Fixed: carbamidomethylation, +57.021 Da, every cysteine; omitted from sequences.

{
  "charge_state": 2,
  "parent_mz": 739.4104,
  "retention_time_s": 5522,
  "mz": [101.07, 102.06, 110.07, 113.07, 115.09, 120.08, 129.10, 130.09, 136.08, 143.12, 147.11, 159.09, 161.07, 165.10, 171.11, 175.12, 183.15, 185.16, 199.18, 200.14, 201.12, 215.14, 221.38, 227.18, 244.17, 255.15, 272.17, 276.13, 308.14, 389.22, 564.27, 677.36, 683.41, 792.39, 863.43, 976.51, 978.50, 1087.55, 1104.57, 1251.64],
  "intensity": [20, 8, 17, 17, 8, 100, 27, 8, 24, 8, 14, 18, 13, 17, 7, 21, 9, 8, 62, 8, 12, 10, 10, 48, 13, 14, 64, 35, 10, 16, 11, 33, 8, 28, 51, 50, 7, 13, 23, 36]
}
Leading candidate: ILFQLADLYEPR
Est. probability: 0.90
PTMs: none
Molecular formula: C70H108N16O19
Explained intensity: 72%
Bonds covered: 9 of 11
Taxon: Homo sapiens
Assigned peaks:
101.07	imm(Q)
102.06	imm(E)
120.08	imm(F)
136.08	imm(Y)
175.12	y1
199.18	a2
227.18	b2
255.15	y2-NH3
272.17	y2
276.13	int. FQ
389.22	int. LFQ
564.27	y4
677.36	y5
792.39	y6
863.43	y7
976.51	y8
1087.55	y9-NH3
1104.57	y9
1251.64	y10

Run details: Sample source (organism): Homo sapiens. Sample details: material: liver tissue; method: LC-MS/MS, Q Exactive HF. The method of fragmentation was HCD.